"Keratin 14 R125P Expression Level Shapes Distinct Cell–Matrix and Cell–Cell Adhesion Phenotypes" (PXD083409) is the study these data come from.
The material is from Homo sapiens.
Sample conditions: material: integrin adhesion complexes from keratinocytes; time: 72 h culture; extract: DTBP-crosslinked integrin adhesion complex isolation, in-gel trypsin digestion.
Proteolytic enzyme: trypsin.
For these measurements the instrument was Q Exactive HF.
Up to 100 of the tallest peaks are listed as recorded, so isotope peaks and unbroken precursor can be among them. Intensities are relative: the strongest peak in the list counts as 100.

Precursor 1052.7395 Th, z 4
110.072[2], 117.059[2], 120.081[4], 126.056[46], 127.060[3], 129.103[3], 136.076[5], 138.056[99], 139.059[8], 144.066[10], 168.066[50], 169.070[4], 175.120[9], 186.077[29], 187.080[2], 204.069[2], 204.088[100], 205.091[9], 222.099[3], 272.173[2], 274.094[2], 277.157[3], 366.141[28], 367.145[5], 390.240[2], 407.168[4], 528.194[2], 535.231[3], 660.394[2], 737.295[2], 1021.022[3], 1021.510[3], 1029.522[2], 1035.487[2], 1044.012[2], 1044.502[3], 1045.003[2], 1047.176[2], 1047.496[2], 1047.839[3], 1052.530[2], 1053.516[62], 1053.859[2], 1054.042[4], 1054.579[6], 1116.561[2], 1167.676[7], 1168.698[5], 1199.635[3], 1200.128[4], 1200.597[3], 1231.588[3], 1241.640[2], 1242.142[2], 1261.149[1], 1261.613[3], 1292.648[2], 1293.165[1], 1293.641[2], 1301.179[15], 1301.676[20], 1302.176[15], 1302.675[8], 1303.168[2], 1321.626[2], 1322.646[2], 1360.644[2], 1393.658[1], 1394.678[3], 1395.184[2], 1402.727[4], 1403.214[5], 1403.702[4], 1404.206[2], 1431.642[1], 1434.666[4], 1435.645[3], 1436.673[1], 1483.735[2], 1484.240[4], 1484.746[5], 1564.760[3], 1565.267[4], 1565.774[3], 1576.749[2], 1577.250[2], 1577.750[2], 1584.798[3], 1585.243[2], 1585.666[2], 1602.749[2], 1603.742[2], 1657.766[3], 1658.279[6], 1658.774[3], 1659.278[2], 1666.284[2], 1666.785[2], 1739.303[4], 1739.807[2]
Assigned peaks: y(1)+ +R 175.12, y(4)+ +NMD 535.23, y(6)+ +SD 737.30, y(11)+ 1231.59, b(9)+ 1054.58, b(10)+ +L 1167.68, ox HexNAc fragment 138.06, ox HexNAc fragment 144.07, ox HexNAc-2H2O 168.07, ox HexNAc-H2O 186.08, ox HexNAc 204.09, ox HexHexNAc 366.14, ox Hex2HexNAc 528.19, Y0++ 1199.64, Y1++ 1301.18, Y2++ 1402.73, Y3++ 1483.74, Y4++ 1564.76, ox HexNAc fragment isotope 139.06, ox HexNAc-2H2O isotope 169.07, ox HexNAc-H2O isotope 187.08, ox HexNAc isotope 205.09, ox HexHexNAc isotope 367.15, Y0++ isotope 1200.13, Y1++ isotope 1301.68, Y1++ 2nd isotope 1302.18, Y1++ 3rd isotope 1302.68, Y3++ isotope 1484.24, Y3++ 2nd isotope 1484.75, Y4++ isotope 1565.27, Y4++ 2nd isotope 1565.77
Rank 1: KIESINQQLLPLGNISDNMDR carrying about 1810 Da of N-glycan of unsettled composition
Estimated probability: 90%
Not ruled out: n/a
Observed mass: 4206.929 Da